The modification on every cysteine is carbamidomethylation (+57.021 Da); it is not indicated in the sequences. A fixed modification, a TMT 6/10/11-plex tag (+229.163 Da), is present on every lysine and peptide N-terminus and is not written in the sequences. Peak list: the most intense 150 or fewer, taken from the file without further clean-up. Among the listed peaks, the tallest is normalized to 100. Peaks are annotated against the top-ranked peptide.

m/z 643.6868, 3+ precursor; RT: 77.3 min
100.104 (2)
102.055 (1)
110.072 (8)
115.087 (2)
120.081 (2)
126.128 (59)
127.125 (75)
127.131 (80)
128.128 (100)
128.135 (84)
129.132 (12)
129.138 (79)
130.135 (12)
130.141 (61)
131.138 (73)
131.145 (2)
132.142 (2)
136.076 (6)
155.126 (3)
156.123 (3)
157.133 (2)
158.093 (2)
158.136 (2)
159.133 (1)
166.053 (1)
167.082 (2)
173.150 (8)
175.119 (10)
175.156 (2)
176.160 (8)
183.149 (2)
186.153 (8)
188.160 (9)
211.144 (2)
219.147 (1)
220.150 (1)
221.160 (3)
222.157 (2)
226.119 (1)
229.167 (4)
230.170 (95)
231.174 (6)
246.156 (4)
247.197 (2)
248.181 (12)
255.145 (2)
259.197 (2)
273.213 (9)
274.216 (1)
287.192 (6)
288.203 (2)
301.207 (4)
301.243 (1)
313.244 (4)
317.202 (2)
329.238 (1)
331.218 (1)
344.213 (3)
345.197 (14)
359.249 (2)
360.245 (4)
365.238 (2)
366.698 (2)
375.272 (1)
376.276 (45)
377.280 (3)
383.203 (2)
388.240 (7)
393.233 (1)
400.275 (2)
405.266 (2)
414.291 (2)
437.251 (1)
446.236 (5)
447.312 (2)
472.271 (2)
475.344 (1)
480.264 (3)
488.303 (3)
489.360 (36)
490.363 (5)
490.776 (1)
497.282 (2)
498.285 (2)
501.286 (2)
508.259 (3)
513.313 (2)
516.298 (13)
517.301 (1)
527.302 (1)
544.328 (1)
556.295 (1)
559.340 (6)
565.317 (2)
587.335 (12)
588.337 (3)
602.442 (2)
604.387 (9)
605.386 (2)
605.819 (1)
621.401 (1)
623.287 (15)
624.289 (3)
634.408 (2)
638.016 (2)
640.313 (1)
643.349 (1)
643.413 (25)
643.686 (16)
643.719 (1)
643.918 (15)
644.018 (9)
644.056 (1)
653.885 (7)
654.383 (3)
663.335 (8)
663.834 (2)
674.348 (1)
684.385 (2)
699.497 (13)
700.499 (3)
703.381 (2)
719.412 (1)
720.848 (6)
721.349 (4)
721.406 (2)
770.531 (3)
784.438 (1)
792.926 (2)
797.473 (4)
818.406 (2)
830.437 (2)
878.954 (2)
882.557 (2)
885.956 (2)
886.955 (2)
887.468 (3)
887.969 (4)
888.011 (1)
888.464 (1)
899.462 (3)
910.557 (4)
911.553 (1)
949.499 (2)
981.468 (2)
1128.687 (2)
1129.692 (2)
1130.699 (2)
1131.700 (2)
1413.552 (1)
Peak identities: 102.055 -> E immonium, 126.128 -> tag reporter, 127.125 -> tag reporter, 127.131 -> tag reporter, 128.128 -> tag reporter, 128.135 -> tag reporter, 129.132 -> tag reporter, 129.138 -> tag reporter, 130.135 -> tag reporter, 130.141 -> tag reporter, 131.138 -> tag reporter, 131.145 -> tag reporter, 132.142 -> tag reporter M+1, 136.076 -> Y immonium, 230.170 -> cleaved tag, 231.174 -> cleaved tag M+1, 317.202 -> a(1), 345.197 -> b(1), 359.249 -> y(1)-NH3, 376.276 -> y(1), 377.280 -> y(1) M+1, 480.264 -> a(2), 489.360 -> y(2), 490.363 -> y(2) M+1, 490.776 -> b(4)^2+, 508.259 -> b(2), 604.387 -> y(3), 605.386 -> y(3) M+1, 605.819 -> b(6)^2+, 623.287 -> b(3), 624.289 -> b(3) M+1, 638.016 -> parent-NH3^3+, 643.686 -> parent^3+, 644.018 -> parent^3+ M+1, 653.885 -> y(7)^2+, 654.383 -> y(7)^2+ M+1, 663.335 -> b(7)^2+, 663.834 -> b(7)^2+ M+1, 703.381 -> internal DKTE, 719.412 -> y(4), 720.848 -> b(8)^2+, 721.349 -> b(8)^2+ M+1, 792.926 -> y(9)^2+, 949.499 -> y(6)
Candidates:
1. DYDKTEDDLK 0.99
Theoretical neutral mass: 1928.0347 Da
Precursor error: +2.0 ppm
Explained intensity: 73%
Bond coverage: 8 of 9
Source protein: AAA+ ATPase domain-containing protein (EMIHUDRAFT_438899, R1DAC4)
Location: 44-53
Neutral mass: 1928.039 Da
Probably co-isolated: GTQAPLIK, 2+, precursor 643.42. Ions: 388.240 -> b(2), 516.298 -> b(3), 587.335 -> b(4), 602.442 -> y(3), 684.385 -> b(5), 699.497 -> y(4), 770.531 -> y(5), 797.473 -> b(6), 910.557 -> b(7)

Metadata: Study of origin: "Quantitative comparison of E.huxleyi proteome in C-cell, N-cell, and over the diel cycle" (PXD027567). The sample was obtained from Emiliania huxleyi. Digestion: trypsin. Mass spectrometer: Q Exactive HF. Fragmentation method: HCD.